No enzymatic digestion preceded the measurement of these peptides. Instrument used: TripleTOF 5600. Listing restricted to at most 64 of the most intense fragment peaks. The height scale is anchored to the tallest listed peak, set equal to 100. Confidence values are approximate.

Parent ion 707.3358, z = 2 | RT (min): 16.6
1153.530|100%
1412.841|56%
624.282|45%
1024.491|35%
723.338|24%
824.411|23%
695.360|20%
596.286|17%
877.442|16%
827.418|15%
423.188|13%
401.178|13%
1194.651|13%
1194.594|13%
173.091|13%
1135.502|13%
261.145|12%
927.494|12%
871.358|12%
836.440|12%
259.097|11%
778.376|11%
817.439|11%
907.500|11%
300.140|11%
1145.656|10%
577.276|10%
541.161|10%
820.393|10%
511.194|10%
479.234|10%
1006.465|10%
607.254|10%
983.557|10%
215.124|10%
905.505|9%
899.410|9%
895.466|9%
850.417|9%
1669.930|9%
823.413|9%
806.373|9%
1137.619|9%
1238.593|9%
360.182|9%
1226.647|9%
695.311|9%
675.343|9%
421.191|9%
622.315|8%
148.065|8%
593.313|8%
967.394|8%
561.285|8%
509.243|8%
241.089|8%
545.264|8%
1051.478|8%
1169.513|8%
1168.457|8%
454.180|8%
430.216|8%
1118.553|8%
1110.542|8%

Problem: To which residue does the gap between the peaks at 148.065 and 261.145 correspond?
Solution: The interval measures 113.080 and matches leucine or isoleucine (L/I), residue mass 113.084.

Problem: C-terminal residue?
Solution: E, that is, glutamate.

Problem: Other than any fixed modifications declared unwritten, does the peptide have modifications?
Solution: No, none to report.

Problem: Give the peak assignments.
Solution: y1 +E = 148.065, y2 +L = 261.145, b4 = 454.180, b5 +G = 511.194, b6 +I = 624.282, b7 +V = 723.338, b8 +T = 824.411, b9 +A = 895.466, b10 +E = 1024.491, b11 +E = 1153.530, b11^2+ = 577.276, y11-H2O = 1194.594, b6-NH3 = 607.254, b8-H2O = 806.373, b9-H2O = 877.442, b10-H2O = 1006.465, b11-H2O = 1135.502, a6 = 596.286, a7 = 695.360

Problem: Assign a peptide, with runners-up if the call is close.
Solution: SNHDGIVTAEELE (99%)

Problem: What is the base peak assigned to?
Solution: The peak at m/z 1153.530 belongs to b11, i.e. the first 11 residues (SNHDGIVTAEE), charge 1+.

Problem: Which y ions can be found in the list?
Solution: y1 and y2.

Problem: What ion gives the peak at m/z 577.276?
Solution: Peak m/z 577.276 -> b11^2+: the first 11 residues (SNHDGIVTAEE), charge 2+.

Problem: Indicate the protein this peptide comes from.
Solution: 45 kDa calcium-binding protein (SDF4, Q9BRK5), residues 292 to 304.